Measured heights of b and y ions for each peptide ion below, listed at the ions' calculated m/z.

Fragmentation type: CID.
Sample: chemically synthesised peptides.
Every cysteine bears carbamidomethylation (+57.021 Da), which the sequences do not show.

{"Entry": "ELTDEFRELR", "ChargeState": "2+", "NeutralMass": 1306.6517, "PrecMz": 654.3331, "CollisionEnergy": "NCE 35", "ions": [[243.134, 300, "b2"], [288.203, 7900, "y2"], [344.182, 100, "b3"], [360.711, 3201, "y5²⁺"], [417.246, 1100, "y3"], [425.233, 10000, "y6²⁺"], [446.214, 100, "b7²⁺"], [459.209, 200, "b4"], [482.746, 700, "y7²⁺"], [510.735, 100, "b8²⁺"], [533.270, 1200, "y8²⁺"], [567.277, 400, "b9²⁺"], [573.347, 400, "y4"], [588.251, 1000, "b5"], [589.812, 5400, "y9²⁺"], [720.415, 900, "y5"], [735.320, 300, "b6"], [849.458, 400, "y6"], [891.421, 900, "b7"], [964.485, 300, "y7"], [1020.463, 7002, "b8"], [1065.532, 300, "y8"], [1133.547, 1300, "b9"], [1178.616, 200, "y9"]]}

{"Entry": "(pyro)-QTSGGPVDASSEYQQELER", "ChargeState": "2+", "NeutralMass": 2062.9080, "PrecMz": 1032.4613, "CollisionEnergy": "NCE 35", "ions": [[304.162, 500, "y2"], [357.140, 200, "b4"], [414.162, 1000, "b5"], [417.246, 2700, "y3"], [511.215, 1100, "b6"], [546.288, 2500, "y4"], [591.275, 300, "y9²⁺"], [610.283, 8198, "b7"], [634.791, 200, "y10²⁺"], [674.347, 4099, "y5"], [725.310, 1899, "b8"], [727.823, 100, "y12²⁺"], [796.347, 5298, "b9"], [802.405, 4700, "y6"], [825.884, 2900, "y14²⁺"], [854.395, 3401, "y15²⁺"], [883.379, 8901, "b10"], [926.421, 3401, "y17²⁺"], [965.469, 10000, "y7"], [970.411, 600, "b11"], [976.945, 400, "y18²⁺"], [1094.511, 3601, "y8"], [1099.454, 1100, "b12"], [1181.543, 7900, "y9"], [1262.517, 2000, "b13"], [1268.575, 8501, "y10"], [1339.612, 3899, "y11"], [1390.576, 900, "b14"], [1454.639, 8701, "y12"], [1518.634, 1801, "b15"], [1647.677, 2200, "b16"], [1650.761, 700, "y14"], [1760.761, 1300, "b17"], [1889.804, 1600, "b18"]]}

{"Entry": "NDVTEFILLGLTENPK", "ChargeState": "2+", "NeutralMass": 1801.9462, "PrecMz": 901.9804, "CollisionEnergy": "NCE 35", "ions": [[329.146, 100, "b3"], [358.208, 1600, "y3"], [487.251, 800, "y4"], [492.790, 300, "y9²⁺"], [559.236, 300, "b5"], [588.299, 2700, "y5"], [622.866, 100, "y11²⁺"], [687.387, 3899, "y12²⁺"], [701.383, 2000, "y6"], [706.304, 600, "b6"], [737.911, 200, "y13²⁺"], [758.404, 10000, "y7"], [787.445, 200, "y14²⁺"], [819.388, 1100, "b7"], [844.959, 300, "y15²⁺"], [871.488, 2500, "y8"], [932.472, 1801, "b8"], [984.572, 2300, "y9"], [1045.556, 5801, "b9"], [1097.656, 900, "y10"], [1102.578, 2300, "b10"], [1215.662, 2300, "b11"], [1244.725, 1000, "y11"], [1316.710, 1300, "b12"], [1445.752, 900, "b13"], [1474.815, 500, "y13"], [1559.795, 3401, "b14"]]}

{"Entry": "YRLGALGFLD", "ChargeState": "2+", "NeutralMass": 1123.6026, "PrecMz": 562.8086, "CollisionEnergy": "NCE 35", "ions": [[247.129, 1600, "y2"], [320.172, 900, "b2"], [394.197, 600, "y3"], [433.256, 500, "b3"], [439.748, 3799, "b8²⁺"], [451.219, 900, "y4"], [481.277, 900, "y9²⁺"], [490.277, 100, "b4"], [496.290, 10000, "b9²⁺"], [635.340, 300, "y6"], [674.398, 2600, "b6"], [692.361, 200, "y7"], [731.420, 1000, "b7"], [805.445, 1600, "y8"], [878.488, 6699, "b8"], [991.572, 500, "b9"]]}

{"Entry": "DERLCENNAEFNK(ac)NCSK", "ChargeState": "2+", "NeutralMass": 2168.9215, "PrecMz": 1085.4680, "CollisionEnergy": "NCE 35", "ions": [[394.175, 300, "y3"], [401.178, 200, "b3"], [508.218, 600, "y4"], [514.262, 200, "b4"], [674.293, 400, "b5"], [678.324, 800, "y5"], [792.367, 1000, "y6"], [803.335, 1000, "b6"], [831.862, 400, "b13²⁺"], [888.884, 100, "b14²⁺"], [917.378, 700, "b7"], [939.435, 2000, "y7"], [963.433, 1400, "y15²⁺"], [968.899, 300, "b15²⁺"], [1012.415, 300, "b16²⁺"], [1027.955, 10000, "y16²⁺"], [1031.421, 1400, "b8"], [1068.478, 2800, "y8"], [1102.458, 800, "b9"], [1139.515, 500, "y9"], [1231.501, 2600, "b10"], [1253.558, 300, "y10"], [1367.601, 1000, "y11"], [1378.569, 1801, "b11"], [1492.612, 1100, "b12"], [1496.643, 300, "y12"], [1656.674, 200, "y13"], [1662.718, 1100, "b13"], [1769.758, 200, "y14"], [1776.761, 700, "b14"], [1936.791, 100, "b15"]]}

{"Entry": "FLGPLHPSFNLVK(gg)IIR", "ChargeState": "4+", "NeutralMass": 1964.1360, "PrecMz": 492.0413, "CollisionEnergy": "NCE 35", "ions": [[261.160, 600, "b2"], [288.203, 100, "y2"], [322.216, 300, "y4²⁺"], [371.750, 200, "y5²⁺"], [401.287, 300, "y3"], [428.292, 100, "y6²⁺"], [434.263, 100, "y10³⁺"], [549.995, 300, "y13³⁺"], [555.790, 200, "b10²⁺"], [569.002, 10000, "y14³⁺"], [606.696, 800, "y15³⁺"], [612.332, 500, "b11²⁺"], [643.425, 700, "y4"], [650.890, 400, "y10²⁺"], [661.866, 100, "b12²⁺"], [742.493, 100, "y5"]]}

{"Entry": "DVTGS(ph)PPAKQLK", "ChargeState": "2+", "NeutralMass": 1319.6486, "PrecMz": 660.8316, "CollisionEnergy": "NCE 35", "ions": [[260.197, 400, "y2"], [316.150, 500, "b3"], [342.724, 400, "y6²⁺"], [373.172, 600, "b4"], [388.255, 200, "y3"], [391.250, 1000, "y7²⁺"], [474.749, 10000, "y8²⁺"], [503.260, 300, "y9²⁺"], [516.350, 400, "y4"], [531.237, 200, "b10²⁺"], [540.170, 400, "b5"], [553.784, 2500, "y10²⁺"], [587.388, 500, "y5"], [603.318, 7002, "y11²⁺"], [637.223, 100, "b6"], [781.493, 6201, "y7"], [933.408, 100, "b9"], [948.491, 900, "y8"], [1005.513, 600, "y9"], [1061.466, 400, "b10"], [1106.561, 400, "y10"], [1174.550, 300, "b11"]]}

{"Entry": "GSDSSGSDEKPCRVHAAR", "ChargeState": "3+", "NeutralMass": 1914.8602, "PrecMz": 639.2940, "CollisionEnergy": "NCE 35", "ions": [[347.120, 300, "b4"], [434.152, 400, "b5"], [435.230, 100, "y7²⁺"], [454.252, 100, "y4"], [483.756, 3799, "y8²⁺"], [491.173, 200, "b6"], [524.215, 1500, "b11²⁺"], [547.804, 3899, "y9²⁺"], [553.320, 6899, "y5"], [604.230, 600, "b12²⁺"], [612.325, 5000, "y10²⁺"], [669.838, 1899, "y11²⁺"], [693.232, 600, "b8"], [713.354, 2400, "y12²⁺"], [741.865, 10000, "y13²⁺"], [785.381, 8101, "y14²⁺"], [800.344, 200, "b15²⁺"], [822.275, 600, "b9"], [828.897, 4800, "y15²⁺"], [871.382, 1100, "b17²⁺"], [886.411, 3401, "y16²⁺"], [950.370, 300, "b10"]]}

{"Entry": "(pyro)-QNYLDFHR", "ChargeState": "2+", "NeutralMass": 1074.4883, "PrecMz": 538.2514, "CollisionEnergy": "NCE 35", "ions": [[175.119, 1000, "y1"], [226.082, 100, "b2"], [312.178, 2600, "y2"], [344.182, 1000, "y5²⁺"], [389.146, 6099, "b3"], [425.714, 1801, "y6²⁺"], [459.246, 7002, "y3"], [482.735, 100, "y7²⁺"], [502.230, 1600, "b4"], [574.273, 10000, "y4"], [617.257, 1600, "b5"], [687.357, 3000, "y5"], [764.325, 100, "b6"], [850.421, 300, "y6"], [901.384, 1400, "b7"]]}

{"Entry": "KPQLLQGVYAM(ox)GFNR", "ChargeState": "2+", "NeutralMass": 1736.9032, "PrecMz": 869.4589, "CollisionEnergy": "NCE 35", "ions": [[354.214, 741, "b3"], [383.235, 185, "b7²⁺"], [432.769, 370, "b8²⁺"], [436.230, 370, "y3"], [467.298, 926, "b4"], [487.232, 370, "y8²⁺"], [493.252, 1852, "y4"], [580.382, 5000, "b5"], [623.337, 555, "b11²⁺"], [636.314, 370, "y11²⁺"], [640.287, 1482, "y5"], [651.847, 555, "b12²⁺"], [692.856, 370, "y12²⁺"], [708.440, 3518, "b6"], [711.324, 2964, "y6"], [756.885, 1482, "y13²⁺"], [765.462, 1482, "b7"], [805.411, 10000, "y14²⁺"], [864.530, 185, "b8"], [874.388, 1482, "y7"], [973.456, 1666, "y8"], [1027.594, 1296, "b9"], [1030.477, 7222, "y9"], [1098.631, 1852, "b10"], [1158.536, 6479, "y10"], [1245.666, 741, "b11"], [1271.620, 3704, "y11"], [1384.704, 3147, "y12"], [1449.756, 926, "b13"], [1512.763, 1666, "y13"], [1563.799, 741, "b14"], [1609.816, 555, "y14"]]}

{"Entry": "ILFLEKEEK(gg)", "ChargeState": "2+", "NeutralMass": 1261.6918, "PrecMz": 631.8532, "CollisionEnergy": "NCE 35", "ions": [[227.175, 3101, "b2"], [261.156, 3000, "y1"], [372.736, 400, "b6²⁺"], [374.244, 3701, "b3"], [390.198, 900, "y2"], [437.258, 200, "b7²⁺"], [445.235, 200, "y6²⁺"], [487.328, 1200, "b4"], [501.779, 900, "b8²⁺"], [519.241, 9399, "y3"], [575.311, 8101, "y8²⁺"], [616.370, 2700, "b5"], [647.336, 3401, "y4"], [744.465, 600, "b6"], [776.378, 7798, "y5"], [873.508, 1500, "b7"], [889.463, 6499, "y6"], [1002.551, 4199, "b8"], [1036.531, 10000, "y7"], [1149.615, 300, "y8"]]}

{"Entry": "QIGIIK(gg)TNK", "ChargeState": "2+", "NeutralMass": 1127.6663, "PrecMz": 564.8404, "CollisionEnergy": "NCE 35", "ions": [[242.150, 1100, "b2"], [261.156, 600, "y2"], [299.171, 400, "b3"], [359.216, 400, "y5²⁺"], [362.203, 2200, "y3"], [384.242, 200, "b6²⁺"], [412.255, 900, "b4"], [415.758, 300, "y6²⁺"], [444.269, 1700, "y7²⁺"], [491.788, 100, "b8²⁺"], [500.811, 500, "y8²⁺"], [525.340, 500, "b5"], [604.341, 5801, "y4"], [717.425, 10000, "y5"], [767.477, 400, "b6"], [830.509, 300, "y6"], [868.525, 200, "b7"], [887.531, 4900, "y7"], [982.568, 200, "b8"], [1000.615, 100, "y8"]]}